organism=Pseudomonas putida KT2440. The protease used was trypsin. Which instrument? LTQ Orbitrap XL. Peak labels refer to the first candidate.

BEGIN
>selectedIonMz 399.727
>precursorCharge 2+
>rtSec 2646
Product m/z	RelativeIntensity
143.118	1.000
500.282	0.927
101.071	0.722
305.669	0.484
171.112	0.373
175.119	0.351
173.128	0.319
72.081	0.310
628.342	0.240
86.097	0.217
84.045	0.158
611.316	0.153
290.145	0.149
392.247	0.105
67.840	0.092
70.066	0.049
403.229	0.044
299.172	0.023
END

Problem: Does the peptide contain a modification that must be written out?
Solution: The answer is no.

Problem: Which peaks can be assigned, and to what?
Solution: 175.119 y1; 290.145 y2; 403.229 y3; 500.282 y4; 628.342 y5; 171.112 b2; 299.172 b3; 611.316 y5-NH3; 305.669 y5-H2O^2; 143.118 a2; 70.066 immonium P; 84.045 immonium Q-NH3; 86.097 immonium L/I; 101.071 immonium Q

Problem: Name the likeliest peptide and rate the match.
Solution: LGQPIDR
Probability: 99%

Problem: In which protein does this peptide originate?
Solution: Phosphonate monoester hydrolase (AYO28_07825, A0A177SU93), residues 438 to 444 (shared; other genes: 2).

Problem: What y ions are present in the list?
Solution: y1, y2, y3, y4 and y5.